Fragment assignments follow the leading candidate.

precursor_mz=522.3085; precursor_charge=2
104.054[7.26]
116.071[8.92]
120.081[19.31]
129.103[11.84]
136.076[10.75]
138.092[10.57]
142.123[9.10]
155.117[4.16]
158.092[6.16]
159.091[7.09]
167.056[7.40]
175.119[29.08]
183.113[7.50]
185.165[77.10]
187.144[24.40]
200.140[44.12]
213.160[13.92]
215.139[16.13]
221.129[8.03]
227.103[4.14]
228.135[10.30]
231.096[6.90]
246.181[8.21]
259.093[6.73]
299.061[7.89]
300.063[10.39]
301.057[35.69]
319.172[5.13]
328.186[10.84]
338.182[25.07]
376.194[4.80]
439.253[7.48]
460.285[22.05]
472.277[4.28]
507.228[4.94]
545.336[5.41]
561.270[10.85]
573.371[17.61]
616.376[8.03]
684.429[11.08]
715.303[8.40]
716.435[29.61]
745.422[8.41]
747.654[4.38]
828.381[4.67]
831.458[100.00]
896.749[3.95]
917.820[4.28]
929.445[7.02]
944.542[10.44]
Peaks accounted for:
  175.119 y1 +R
  460.285 y4 +TLA
  573.371 y5 +L
  716.435 y6 +E(+14.02)
  831.458 y7 +D
  944.542 y8 +L
  213.160 b2 +VL
  328.186 b3 +D
  158.092 y1-NH3
  185.165 a2
  187.144 int. LT-CO
  215.139 int. LT
  231.096 int. DE(+14.02)-CO
  259.093 int. DE(+14.02)
Matches:
* VLDE(+14.02)LTLAR (90%)
Precursor mass error: +0.2 ppm; Share of listed intensity explained: 51%; Bond coverage: 6 of 8; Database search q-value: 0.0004

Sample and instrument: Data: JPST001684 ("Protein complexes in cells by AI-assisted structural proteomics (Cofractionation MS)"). The specimen is from Bacillus subtilis subsp. subtilis str. 168. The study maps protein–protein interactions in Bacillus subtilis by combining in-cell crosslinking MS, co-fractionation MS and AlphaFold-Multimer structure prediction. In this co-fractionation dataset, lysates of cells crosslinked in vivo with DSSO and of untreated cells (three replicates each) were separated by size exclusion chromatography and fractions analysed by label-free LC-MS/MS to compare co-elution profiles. The sample: strain: 168. The peptides come from proteins digested with trypsin. The spectra were recorded on Q Exactive.